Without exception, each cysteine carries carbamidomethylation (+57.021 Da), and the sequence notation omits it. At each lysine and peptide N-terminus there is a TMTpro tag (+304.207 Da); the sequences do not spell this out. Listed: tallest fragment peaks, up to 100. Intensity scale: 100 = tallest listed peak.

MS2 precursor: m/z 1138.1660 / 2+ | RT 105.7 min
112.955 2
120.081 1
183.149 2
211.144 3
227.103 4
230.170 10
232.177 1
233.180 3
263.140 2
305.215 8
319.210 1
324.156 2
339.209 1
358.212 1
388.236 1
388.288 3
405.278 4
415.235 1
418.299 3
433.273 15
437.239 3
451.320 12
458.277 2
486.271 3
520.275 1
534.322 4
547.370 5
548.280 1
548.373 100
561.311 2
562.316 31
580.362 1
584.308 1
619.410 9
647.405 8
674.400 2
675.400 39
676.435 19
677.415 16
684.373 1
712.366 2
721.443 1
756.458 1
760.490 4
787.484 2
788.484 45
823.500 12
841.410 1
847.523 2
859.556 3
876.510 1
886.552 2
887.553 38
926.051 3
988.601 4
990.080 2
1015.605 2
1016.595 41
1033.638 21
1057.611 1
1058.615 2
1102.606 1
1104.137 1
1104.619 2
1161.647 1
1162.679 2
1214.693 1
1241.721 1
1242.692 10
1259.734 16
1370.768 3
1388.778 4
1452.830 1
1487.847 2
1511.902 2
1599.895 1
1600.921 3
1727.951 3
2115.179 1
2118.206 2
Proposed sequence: QEILVEPEPLFGAPK - 99%
Modified residues: only the fixed ones
Mass error: +2.4 ppm
Share of listed intensity explained: 84%
Species: Homo sapiens
Assignments: y1 451.320, y2 548.373, y3 619.410, y4 676.435, y5 823.500, y7 1033.638, y8 1162.679, y9 1259.734, y10 1388.778, y11 1487.847, y12 1600.921, b1 433.273, b2 562.316, b3 675.400, b4 788.484, b5 887.553, b6 1016.595, b8 1242.692, b10 1452.830, b11 1599.895, b13 1727.951, y9-H2O 1241.721, y10-H2O 1370.768, a1 405.278, a2 534.322, a3 647.405, a4 760.490, a5 859.556, a6 988.601, a8 1214.693, internal-PL-CO 183.149, internal-PL 211.144, internal-EP 227.103, internal-PEP 324.156, internal-PLF 358.212, internal-PLFG 415.235, internal-PEPL 437.239, internal-PLFGA 486.271, internal-PEPLF 584.308, F immonium 120.081, whole tag 305.215

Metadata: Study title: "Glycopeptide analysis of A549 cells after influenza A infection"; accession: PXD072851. Conditions of this sample: organism: Homo sapiens; influenza A virus; strain: A549; material: cells; fraction: F13. Proteolytic enzyme: trypsin. Fragmentation was carried out by HCD.